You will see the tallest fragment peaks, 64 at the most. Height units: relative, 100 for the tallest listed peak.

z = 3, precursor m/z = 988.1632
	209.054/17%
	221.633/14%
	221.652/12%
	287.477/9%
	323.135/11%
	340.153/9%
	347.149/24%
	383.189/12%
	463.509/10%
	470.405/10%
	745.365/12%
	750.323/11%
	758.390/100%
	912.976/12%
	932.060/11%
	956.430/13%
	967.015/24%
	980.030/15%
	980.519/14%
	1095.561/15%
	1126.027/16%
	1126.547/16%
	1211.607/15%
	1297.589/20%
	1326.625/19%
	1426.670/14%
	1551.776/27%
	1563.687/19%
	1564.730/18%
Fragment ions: 758.390 y7, 1095.561 y10, 1426.670 y13, 1126.027 y20 2+, 383.189 b4-NH3
Suggested sequence: AQLSAAGLFADQILHESDSHIPAGATWR (tentative, 60%); alternatively anything else (tentative, 40%)
Observed mass: 2961.468 Da

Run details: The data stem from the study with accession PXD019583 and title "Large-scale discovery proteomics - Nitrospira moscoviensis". In terms of species, the sample is from Nitrospira moscoviensis. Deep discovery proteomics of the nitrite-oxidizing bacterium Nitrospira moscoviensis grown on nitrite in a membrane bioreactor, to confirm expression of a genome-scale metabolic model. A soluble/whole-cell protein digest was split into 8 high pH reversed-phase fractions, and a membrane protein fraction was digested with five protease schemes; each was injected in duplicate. Sample details: run type: fraction series; strain: M-1; genome: NZ_CP011801.1; material: cells; medium: NOB mineral salts medium with nitrite; setting: membrane bioreactor, steady state; extract: soluble protein fraction, high pH reversed-phase fractionated; fraction: high pH fraction 8. Protease used: trypsin. Tandem mass spectra were obtained on Q Exactive.